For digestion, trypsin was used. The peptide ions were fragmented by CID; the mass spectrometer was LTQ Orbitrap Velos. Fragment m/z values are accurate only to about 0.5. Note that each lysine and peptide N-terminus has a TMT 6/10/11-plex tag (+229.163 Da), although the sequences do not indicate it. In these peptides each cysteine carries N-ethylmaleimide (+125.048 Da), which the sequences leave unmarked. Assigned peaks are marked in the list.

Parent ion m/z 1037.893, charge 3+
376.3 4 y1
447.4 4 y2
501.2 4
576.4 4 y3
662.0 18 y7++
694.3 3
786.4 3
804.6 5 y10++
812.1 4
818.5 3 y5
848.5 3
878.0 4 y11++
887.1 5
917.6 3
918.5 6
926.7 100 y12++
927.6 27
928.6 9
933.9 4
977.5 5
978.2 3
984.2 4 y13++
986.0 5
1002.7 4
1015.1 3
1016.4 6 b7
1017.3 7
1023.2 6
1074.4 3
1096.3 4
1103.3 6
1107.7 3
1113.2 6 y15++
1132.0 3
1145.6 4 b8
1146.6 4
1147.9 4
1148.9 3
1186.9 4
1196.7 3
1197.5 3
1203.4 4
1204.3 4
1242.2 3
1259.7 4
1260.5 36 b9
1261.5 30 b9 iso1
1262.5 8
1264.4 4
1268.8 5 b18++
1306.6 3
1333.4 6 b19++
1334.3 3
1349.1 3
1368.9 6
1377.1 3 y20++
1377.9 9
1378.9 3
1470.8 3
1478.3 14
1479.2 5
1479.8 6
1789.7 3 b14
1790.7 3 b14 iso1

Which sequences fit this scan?
EGPVQFEEDPFGLDKFLEEAK
Probability correct: 99%
Not ruled out: none

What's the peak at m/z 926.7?
m/z 926.7 = y12++; the last 12 residues (PFGLDKFLEEAK), charge 2+.

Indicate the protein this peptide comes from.
SNW domain-containing protein 1 (Snw1, Q9CSN1), residues 489 to 509.